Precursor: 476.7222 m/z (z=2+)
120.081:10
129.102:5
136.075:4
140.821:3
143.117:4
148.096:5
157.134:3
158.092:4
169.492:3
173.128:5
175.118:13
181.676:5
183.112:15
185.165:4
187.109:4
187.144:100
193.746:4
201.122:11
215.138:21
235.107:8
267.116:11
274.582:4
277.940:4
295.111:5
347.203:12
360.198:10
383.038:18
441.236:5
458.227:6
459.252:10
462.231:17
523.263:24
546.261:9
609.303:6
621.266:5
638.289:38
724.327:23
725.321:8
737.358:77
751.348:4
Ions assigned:
175.118: y1
347.203: y3
462.231: y4
609.303: y5
724.327: y6
158.092: y1-NH3
201.122: a2
120.081: immonium F
Peptide: EVDFDTAR
Reliability: 0.99
Molecular formula: C40H61N11O16; Monoisotopic mass: 951.4298 Da; Matched intensity: 18%; Backbone bonds with an ion: 5 of 7; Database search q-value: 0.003; Precursor neutral mass: 951.430 Da; Residues the ladder does not order: E1-V2, T6-A7

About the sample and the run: The sample is from Arabidopsis thaliana. The digest was prepared with trypsin. Note that the instrument was LTQ Orbitrap.